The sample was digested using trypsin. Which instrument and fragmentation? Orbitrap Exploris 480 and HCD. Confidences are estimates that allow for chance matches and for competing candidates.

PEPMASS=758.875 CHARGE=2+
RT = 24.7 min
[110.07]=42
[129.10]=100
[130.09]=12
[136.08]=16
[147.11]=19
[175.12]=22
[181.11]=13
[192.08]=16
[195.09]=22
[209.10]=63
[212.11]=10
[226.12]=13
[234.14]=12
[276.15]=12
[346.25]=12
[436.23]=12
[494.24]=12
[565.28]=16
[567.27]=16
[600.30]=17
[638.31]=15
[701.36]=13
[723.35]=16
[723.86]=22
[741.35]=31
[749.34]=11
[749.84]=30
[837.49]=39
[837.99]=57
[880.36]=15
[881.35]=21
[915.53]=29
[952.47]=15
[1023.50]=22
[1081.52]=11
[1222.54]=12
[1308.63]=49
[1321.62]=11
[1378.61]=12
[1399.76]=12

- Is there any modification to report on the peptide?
  No.

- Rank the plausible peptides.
    AHGDLATNVAMMASK: very high

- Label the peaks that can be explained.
  y1-H2O+	129.10
b2+	209.10
y13+	1308.63
imm. H	110.07
y10+	1023.50
y14++ iso1	723.86
y1+	147.11
b6+	565.28
y14++	723.35
y5+	567.27
y6+	638.31
y9+	952.47
a2+	181.11
y1-NH3+	130.09
y4+	436.23
b5+	494.24
y2+	234.14
b11+	1081.52